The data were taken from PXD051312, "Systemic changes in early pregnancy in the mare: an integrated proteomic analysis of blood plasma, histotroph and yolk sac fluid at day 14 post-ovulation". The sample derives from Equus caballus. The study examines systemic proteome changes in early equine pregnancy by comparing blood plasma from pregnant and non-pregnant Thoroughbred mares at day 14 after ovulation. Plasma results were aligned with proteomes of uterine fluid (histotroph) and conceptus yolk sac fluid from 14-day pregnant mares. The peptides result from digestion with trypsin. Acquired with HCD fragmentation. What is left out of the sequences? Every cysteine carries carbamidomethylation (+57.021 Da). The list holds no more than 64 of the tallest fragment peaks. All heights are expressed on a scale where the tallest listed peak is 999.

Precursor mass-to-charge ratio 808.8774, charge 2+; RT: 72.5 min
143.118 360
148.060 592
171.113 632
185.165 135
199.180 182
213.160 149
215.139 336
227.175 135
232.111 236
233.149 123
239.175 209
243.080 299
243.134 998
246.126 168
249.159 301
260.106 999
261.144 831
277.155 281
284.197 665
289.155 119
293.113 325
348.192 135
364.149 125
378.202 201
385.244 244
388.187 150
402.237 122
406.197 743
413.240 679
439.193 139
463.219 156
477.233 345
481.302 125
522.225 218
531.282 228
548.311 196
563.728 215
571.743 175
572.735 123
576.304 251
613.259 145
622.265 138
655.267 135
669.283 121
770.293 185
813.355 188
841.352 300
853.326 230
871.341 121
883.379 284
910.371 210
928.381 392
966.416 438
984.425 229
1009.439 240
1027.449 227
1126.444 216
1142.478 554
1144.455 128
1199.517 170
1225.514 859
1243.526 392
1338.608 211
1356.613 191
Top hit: VCIDSEHSVDTLLE
Confidence: 99%
Modifications: only the fixed ones; Elemental formula: C67H109N17O27S; Mass error: +0.2 ppm; Share of listed intensity explained: 46%; Cleavages seen: 8 of 13; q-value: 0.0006; Neutral mass: 1615.740 Da; Cleavage: one end was not made by the enzyme
Fragment assignments: y1+ = 148.060 | internal LL-CO = 199.180 | internal TL = 215.139 | internal LL = 227.175 | a2+ = 232.111 | y2-H2O+ = 243.134 | b2+ = 260.106 | y2+ = 261.144 | internal HSVD = 439.193 | b10++ = 571.743 | b11-H2O++ = 613.259 | b11++ = 622.265 | a7+ = 813.355 | b7+ = 841.352 | b8-H2O+ = 910.371 | b8+ = 928.381 | b9-H2O+ = 1009.439 | b9+ = 1027.449 | b10+ = 1142.478 | b11-H2O+ = 1225.514 | b11+ = 1243.526 | b12-H2O+ = 1338.608 | b12+ = 1356.613